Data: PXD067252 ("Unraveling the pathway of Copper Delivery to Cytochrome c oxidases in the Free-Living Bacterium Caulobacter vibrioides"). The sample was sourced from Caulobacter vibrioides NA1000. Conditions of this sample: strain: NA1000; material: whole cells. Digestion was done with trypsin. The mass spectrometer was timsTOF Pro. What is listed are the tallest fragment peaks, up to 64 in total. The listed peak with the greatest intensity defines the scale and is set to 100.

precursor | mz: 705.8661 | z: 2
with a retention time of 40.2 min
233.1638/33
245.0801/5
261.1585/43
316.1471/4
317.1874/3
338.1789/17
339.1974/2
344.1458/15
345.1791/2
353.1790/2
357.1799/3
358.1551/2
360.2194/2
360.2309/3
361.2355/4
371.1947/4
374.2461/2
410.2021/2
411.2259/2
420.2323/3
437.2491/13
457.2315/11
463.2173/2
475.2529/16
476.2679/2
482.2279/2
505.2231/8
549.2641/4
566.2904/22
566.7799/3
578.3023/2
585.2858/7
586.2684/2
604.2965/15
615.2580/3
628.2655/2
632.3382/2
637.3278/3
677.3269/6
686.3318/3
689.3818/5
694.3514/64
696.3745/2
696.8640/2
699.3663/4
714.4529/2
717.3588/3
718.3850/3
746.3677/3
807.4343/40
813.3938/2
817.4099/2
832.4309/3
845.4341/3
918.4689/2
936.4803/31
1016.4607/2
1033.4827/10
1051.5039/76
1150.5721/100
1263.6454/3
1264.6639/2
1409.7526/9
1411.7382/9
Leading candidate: FLVDEIQEVYR (99%)
Mods: none | Theoretical neutral mass: 1409.7191 Da | Precursor error: -1.0 ppm | Bond coverage: 9 of 10 | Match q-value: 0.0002 | Species: Caulobacter vibrioides | Stretches of unproven order: Y10-R11
Peak labels: {"a2": 233.1638, "b2": 261.1585, "y2": 338.1789, "int(VDE)": 344.1458, "int(EIQ-H2O)": 353.1790, "b3": 360.2309, "int(EIQ)": 371.1947, "y3": 437.2491, "int(LVDE)": 457.2315, "b4": 475.2529, "y4-NH3": 549.2641, "y4": 566.2904, "y9-H2O 2+": 566.7799, "b5": 604.2965, "y10 2+": 632.3382, "y5-NH3": 677.3269, "y5": 694.3514, "precursor-H2O 2+": 696.8640, "b6-H2O": 699.3663, "y6": 807.4343, "b7": 845.4341, "y7-H2O": 918.4689, "y7": 936.4803, "y8-H2O": 1033.4827, "y8": 1051.5039, "y9": 1150.5721, "y10": 1263.6454}